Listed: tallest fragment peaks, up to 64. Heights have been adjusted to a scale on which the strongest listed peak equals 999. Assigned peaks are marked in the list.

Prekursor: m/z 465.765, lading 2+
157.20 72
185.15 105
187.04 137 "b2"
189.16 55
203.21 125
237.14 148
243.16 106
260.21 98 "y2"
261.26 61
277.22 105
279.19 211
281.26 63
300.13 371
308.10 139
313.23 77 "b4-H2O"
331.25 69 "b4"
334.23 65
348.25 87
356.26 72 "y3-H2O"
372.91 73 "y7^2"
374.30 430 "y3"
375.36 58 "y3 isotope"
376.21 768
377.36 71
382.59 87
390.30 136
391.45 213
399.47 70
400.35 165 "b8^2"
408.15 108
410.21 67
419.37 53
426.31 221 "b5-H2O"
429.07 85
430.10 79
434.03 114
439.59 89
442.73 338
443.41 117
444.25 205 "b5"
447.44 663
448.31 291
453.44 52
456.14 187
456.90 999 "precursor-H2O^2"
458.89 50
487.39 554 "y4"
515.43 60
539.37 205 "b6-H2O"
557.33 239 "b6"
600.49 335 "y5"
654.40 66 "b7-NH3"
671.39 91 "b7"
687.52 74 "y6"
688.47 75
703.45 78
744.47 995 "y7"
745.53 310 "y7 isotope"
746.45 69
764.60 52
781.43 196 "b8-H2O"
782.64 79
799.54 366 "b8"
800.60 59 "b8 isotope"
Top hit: ADGSLINKL 0.99
Mods: none; Elemental formula: C40H71N11O14; Theoretical neutral mass: 929.5182 Da; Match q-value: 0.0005; Protein: Uncharacterized protein YqeY (yqeY, P54464); Residues: 134-142; Specificity: one end was not made by the enzyme; Order not shown by the fragments: A1-D2

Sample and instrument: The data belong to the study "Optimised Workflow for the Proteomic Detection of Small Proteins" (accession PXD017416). Organism(s): Bacillus subtilis subsp. subtilis str. 168. Recorded for this sample: strain: 168 trp+; material: cells (intracellular proteins); extract: Arg-C digest; method: LTQ Orbitrap Elite, CID. MS/MS fragmentation: CID. Low-resolution MS/MS; allow 0.5 m/z on fragment masses.